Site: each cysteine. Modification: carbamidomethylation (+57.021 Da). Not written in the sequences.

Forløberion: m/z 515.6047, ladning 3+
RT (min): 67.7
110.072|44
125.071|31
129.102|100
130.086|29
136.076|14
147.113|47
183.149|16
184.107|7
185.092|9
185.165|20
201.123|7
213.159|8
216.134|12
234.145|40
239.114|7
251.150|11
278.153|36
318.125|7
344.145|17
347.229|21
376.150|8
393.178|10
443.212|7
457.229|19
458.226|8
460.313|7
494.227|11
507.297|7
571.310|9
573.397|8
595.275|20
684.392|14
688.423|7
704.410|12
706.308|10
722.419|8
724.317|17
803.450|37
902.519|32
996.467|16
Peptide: IVLHGTTVETTDMK, 99%
Modified residues: none | Chemical formula: C66H113N17O23S | Calculated monoisotopic mass: 1543.7916 Da | Explained intensity: 51% | Cleavages seen: 8 of 13 | Measured neutral mass: 1543.792 Da | Order not fixed by the main ion series: I1-V2, L3-T7
Peak identities: {"y_1-H2O": 129.102, "y_1": 147.113, "imm(H)": 110.072, "y_2": 278.153, "y_1-NH3": 130.086, "y_5": 595.275, "a_2": 185.165, "y_6": 724.317, "b_7-H2O": 704.410, "y_4": 494.227, "y_6-H2O": 706.308, "y_3": 393.178, "b_7": 722.419, "y_3-NH3": 376.150, "b_2": 213.159}

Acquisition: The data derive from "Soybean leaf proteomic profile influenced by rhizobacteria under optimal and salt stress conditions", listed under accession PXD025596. organism=Glycine max. The sample: material: leaf; setting: growth chamber, vermiculite; time: 28 days after planting. Proteins were subjected to digestion with trypsin. Measurements were performed with Q Exactive HF as the instrument.